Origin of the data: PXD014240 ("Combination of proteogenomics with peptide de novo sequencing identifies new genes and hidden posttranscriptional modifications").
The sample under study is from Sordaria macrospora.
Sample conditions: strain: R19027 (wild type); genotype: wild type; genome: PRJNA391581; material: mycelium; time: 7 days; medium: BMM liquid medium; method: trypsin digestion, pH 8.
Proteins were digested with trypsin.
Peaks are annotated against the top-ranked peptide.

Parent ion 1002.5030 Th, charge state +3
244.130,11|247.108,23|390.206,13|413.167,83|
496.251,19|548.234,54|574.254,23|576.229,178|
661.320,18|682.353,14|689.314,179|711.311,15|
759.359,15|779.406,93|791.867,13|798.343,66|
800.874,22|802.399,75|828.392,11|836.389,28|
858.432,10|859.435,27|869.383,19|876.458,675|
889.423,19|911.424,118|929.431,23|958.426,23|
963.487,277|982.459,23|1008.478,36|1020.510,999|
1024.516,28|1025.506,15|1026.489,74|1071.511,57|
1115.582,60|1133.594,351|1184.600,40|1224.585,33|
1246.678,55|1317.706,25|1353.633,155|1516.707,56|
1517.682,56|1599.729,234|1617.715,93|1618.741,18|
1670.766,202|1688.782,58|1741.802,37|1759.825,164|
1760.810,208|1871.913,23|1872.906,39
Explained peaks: 496.25 [y4], 682.35 [y6 +SV], 779.41 [y7 +P], 390.21 [y7 2+], 876.46 [y8 +P], 963.49 [y9 +S], 1020.51 [y10 +G], 1133.59 [y11 +L], 1246.68 [y12 +I], 1317.71 [y13 +A], 413.17 [b4], 576.23 [b5 +Y], 689.31 [b6 +I], 802.40 [b7 +L], 889.42 [b8 +S], 1026.49 [b9 +H], 1224.59 [b11 +PT], 1353.63 [b12 +E], 1516.71 [b13 +Y], 1688.78 [b15 +TA], 1759.83 [b16 +A], 1872.91 [b17 +I], 859.44 [y8-NH3], 1115.58 [y11-H2O], 1008.48 [b9-H2O], 1599.73 [b14-H2O], 1670.77 [b15-H2O], 1741.80 [b16-H2O], 548.23 [a5], 661.32 [a6], 244.13 [TAA internal]
Candidate sequences:
#1 (-17.03)-QVSDYILSHPTEYTAAILGSPPSVYASR, 99%
Monoisotopic mass: 3004.4818 Da
Error: +1.8 ppm
Share of listed intensity explained: 82%
Bond coverage: 18 of 27
From protein: Ubiquitin thioesterase OTU (SMACR_03531, A0A8S9A5C9)
Observed mass: 3004.487 Da
Order not fixed by the main ion series: Q1-D4, P10-T11, T14-A15, S23-V24, Y25-R28